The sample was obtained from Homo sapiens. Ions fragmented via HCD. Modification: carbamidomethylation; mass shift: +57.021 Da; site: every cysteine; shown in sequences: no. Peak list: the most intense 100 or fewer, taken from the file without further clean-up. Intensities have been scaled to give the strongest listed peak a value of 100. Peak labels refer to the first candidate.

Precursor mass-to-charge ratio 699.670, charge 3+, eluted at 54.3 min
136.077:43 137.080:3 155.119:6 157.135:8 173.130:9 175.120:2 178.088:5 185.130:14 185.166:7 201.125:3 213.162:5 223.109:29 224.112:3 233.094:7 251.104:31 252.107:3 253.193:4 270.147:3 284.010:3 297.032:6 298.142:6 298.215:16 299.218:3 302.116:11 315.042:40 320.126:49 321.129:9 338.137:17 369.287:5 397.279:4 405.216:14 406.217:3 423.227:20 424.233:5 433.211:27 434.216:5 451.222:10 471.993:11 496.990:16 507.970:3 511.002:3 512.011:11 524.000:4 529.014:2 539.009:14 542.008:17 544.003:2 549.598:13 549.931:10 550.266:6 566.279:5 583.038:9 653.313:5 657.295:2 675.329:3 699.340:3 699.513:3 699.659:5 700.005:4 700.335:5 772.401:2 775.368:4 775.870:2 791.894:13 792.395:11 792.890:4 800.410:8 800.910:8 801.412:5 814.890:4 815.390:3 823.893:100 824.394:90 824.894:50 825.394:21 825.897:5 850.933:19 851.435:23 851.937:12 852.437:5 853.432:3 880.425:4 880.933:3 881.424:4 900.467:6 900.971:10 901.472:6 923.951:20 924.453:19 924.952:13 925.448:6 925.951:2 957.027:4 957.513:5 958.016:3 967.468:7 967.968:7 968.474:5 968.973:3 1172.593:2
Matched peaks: {"823.893": "y(14)^2", "824.394": "y(14)^2 13C", "824.894": "y(14)^2 13C2", "320.126": "b(3)-H2O", "136.077": "imm. Y", "251.104": "b(2)", "223.109": "a(2)", "433.211": "b(4)-H2O", "825.394": "y(14)^2 13C3", "923.951": "y(16)^2", "423.227": "a(4)", "924.453": "y(16)^2 13C", "338.137": "b(3)", "791.894": "y(14)-CH4SO^2", "924.952": "y(16)^2 13C2", "792.395": "y(14)-CH4SO^2 13C", "451.222": "b(4)", "173.130": "int(SI-CO)", "321.129": "b(3)-H2O 13C", "967.968": "y(17)^2 13C", "233.094": "b(2)-H2O", "967.468": "y(17)^2", "298.142": "int(PAE)", "925.448": "y(16)^2 13C3", "434.216": "b(4)-H2O 13C", "968.474": "y(17)^2 13C2", "424.233": "a(4) 13C", "653.313": "y(5)", "566.279": "y(4)", "792.890": "y(14)-CH4SO^2 13C2", "814.890": "b(15)^2", "775.368": "y(13)^2", "137.080": "imm. Y 13C", "224.112": "a(2) 13C", "675.329": "y(11)^2", "201.125": "int(SI)", "968.973": "y(17)^2 13C3", "252.107": "b(2) 13C", "815.390": "b(15)^2 13C", "657.295": "b(12)-H2O^2", "175.120": "y(1)", "775.870": "y(13)^2 13C"}
Proposed sequence: YSSIPAEIMDHSISPFM(+15.99)R - near certain, 99%
Mods: oxidation on M17
Calculated monoisotopic mass: 2095.9707 Da
Explained intensity: 61%
Bonds covered: 10 of 17
Protein's organism: Homo sapiens
Measured neutral mass: 2095.988 Da
Residues whose order the peaks leave open: A6-E7, I8-I13, F16-M17